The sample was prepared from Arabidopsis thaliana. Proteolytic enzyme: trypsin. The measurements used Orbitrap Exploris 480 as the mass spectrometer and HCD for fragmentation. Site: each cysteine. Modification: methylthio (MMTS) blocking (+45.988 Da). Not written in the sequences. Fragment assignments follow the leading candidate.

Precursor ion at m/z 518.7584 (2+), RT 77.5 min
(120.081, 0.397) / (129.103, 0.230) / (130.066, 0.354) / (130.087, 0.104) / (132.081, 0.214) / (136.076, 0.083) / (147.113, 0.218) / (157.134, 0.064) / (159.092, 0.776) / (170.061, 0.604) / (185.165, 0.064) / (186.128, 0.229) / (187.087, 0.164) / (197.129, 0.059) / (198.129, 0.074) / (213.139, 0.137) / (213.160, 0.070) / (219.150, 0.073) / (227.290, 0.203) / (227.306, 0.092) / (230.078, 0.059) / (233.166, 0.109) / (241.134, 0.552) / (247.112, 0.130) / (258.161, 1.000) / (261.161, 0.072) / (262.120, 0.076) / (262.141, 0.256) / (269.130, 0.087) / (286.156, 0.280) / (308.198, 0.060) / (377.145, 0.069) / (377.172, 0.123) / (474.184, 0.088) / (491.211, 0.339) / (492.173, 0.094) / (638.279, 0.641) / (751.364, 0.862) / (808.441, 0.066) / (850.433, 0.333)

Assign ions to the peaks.
imm. F at 120.081, y(1)-H2O at 129.103, y(1)-NH3 at 130.087, y(1) at 147.113, imm. W at 159.092, int. VI-CO at 185.165, int. VI at 213.160, int. ND at 230.078, int. IF-CO at 233.166, a(2) at 258.161, int. IF at 261.161, int. FN at 262.120, y(2) at 262.141, b(2) at 286.156, int. FND at 377.145, y(3) at 377.172, y(4)-NH3 at 474.184, y(4) at 491.211, int. FNDD at 492.173, y(5) at 638.279, y(6) at 751.364, y(7) at 850.433

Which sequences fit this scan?
WVIFNDDK [0.99]

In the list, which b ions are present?
b2.